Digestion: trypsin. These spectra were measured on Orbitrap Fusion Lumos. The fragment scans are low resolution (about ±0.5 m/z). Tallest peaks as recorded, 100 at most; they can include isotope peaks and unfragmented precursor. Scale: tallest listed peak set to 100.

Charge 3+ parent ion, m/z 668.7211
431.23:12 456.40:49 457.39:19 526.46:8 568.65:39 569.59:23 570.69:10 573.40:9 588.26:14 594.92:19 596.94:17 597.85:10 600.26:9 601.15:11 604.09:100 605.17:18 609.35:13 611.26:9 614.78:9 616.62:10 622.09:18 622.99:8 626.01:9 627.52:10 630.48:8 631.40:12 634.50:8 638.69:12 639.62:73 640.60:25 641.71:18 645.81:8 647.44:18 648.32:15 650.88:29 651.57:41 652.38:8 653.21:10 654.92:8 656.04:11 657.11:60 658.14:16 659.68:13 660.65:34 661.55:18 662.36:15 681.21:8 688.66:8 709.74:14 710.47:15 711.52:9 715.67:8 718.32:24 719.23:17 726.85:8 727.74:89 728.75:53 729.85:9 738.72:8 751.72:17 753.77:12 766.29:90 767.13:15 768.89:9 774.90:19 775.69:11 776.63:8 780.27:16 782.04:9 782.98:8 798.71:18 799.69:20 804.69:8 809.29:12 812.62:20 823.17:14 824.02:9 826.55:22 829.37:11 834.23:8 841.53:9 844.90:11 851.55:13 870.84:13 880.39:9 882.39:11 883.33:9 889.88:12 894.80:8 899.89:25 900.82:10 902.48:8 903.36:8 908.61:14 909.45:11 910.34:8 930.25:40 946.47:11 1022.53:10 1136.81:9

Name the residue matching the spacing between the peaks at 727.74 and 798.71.
The match is alanine (A): gap 70.97, residue mass 71.04.

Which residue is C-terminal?
That is lysine (K).

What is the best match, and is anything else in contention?
TSFSELFPLLAAGTLPLVK
How sure: 99%

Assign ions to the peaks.
y4 at 456.40, y7 at 727.74, y8 at 798.71, b7 at 812.62, b10^2 at 568.65, b11^2 at 604.09, b12^2 at 639.62, b17^2 at 880.39, b15-H2O^2 at 766.29, y4 13C at 457.39, y7 13C at 728.75

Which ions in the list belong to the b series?
b7, b10, b11, b12 and b17.

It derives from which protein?
Plastid lipid-associated protein/fibrillin conserved domain-containing protein (SELMODRAFT_156313, D8SL39), residues 157 to 175; number of other genes with the same peptide: 1.

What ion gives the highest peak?
Identity of m/z 604.09: b11^2 - the first 11 residues (TSFSELFPLLA), charge 2+.